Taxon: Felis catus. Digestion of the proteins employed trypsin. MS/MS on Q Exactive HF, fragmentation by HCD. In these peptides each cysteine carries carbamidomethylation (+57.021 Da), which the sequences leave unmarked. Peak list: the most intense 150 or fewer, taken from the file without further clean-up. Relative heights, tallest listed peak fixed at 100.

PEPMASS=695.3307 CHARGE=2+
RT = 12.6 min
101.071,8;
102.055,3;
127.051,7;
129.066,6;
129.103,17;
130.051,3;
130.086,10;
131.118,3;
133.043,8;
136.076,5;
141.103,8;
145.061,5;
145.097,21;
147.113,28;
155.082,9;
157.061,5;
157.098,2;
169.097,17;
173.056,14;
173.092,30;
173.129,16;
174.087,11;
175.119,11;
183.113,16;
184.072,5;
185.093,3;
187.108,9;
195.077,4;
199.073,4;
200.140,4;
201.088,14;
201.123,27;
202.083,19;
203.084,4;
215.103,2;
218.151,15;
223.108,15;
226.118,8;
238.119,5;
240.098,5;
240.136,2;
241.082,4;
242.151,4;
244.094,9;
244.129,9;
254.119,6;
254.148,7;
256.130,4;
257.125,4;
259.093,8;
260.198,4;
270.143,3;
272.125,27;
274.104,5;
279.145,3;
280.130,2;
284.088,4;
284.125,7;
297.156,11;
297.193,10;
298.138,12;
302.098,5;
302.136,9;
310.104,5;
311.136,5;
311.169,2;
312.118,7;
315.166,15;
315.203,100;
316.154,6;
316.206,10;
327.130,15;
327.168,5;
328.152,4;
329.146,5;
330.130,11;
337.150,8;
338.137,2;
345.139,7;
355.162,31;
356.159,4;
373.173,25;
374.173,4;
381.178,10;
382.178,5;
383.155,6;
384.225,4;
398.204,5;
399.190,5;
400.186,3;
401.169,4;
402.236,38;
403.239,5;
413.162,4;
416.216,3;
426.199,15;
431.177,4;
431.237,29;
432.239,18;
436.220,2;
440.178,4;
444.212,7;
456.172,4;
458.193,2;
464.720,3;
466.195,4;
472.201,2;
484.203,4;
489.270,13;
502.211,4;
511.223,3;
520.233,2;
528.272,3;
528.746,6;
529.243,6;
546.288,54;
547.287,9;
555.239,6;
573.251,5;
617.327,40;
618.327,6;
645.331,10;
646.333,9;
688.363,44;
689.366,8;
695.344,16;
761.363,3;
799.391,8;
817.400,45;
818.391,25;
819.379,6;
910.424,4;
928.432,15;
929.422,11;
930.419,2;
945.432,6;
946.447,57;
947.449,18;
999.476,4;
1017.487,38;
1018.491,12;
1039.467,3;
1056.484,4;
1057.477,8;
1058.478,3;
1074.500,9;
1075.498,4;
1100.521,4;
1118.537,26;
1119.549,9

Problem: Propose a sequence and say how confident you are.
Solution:
1. GDVTAEEAAGSSPAK - 0.99

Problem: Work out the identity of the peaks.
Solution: 147.11 y1+ | 218.15 y2+ | 315.20 y3+ | 402.24 y4+ | 489.27 y5+ | 546.29 y6+ | 617.33 y7+ | 688.36 y8+ | 817.40 y9+ | 946.45 y10+ | 1017.49 y11+ | 1118.54 y12+ | 173.06 b2+ | 272.13 b3+ | 373.17 b4+ | 444.21 b5+ | 573.25 b6+ | 129.10 y1-H2O+ | 130.09 y1-NH3+ | 200.14 y2-H2O+ | 201.12 y2-NH3+ | 297.19 y3-H2O+ | 384.23 y4-H2O+ | 528.27 y6-H2O+ | 799.39 y9-H2O+ | 928.43 y10-H2O+ | 929.42 y10-NH3+ | 464.72 y10-H2O++ | 999.48 y11-H2O+ | 1100.52 y12-H2O+ | 355.16 b4-H2O+ | 426.20 b5-H2O+ | 555.24 b6-H2O+ | 145.06 a2+ | 244.13 a3+ | 416.22 a5+ | 101.07 internal-AG-CO | 129.07 internal-AG | 141.10 internal-PA-CO | 145.10 internal-TA-CO | 155.08 internal-TA-H2O | 157.10 internal-SP-CO | 169.10 internal-PA | 173.09 internal-TA | 185.09 internal-SP | 187.11 internal-DV-CO | 201.09 internal-AE | 215.10 internal-DV | 238.12 internal-SPA-H2O | 241.08 internal-EE-H2O | 256.13 internal-SPA | 259.09 internal-EE | 284.13 internal-TAE-H2O | 302.14 internal-TAE | 312.12 internal-AEE-H2O | 329.15 internal-EAAG | 330.13 internal-AEE | 401.17 internal-AEEA | 431.18 internal-TAEE | 102.06 E immonium | 316.21 y3+ isotope | 403.24 y4+ isotope | 547.29 y6+ isotope | 618.33 y7+ isotope | 689.37 y8+ isotope | 930.42 y10-NH3+ isotope | 947.45 y10+ isotope | 1018.49 y11+ isotope | 1119.55 y12+ isotope

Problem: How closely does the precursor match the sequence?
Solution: theoretical_mz=695.3283; error=+3.5 ppm.

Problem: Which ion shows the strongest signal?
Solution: At m/z 315.203: y3+, corresponding to the last 3 residues (PAK), charge 1+.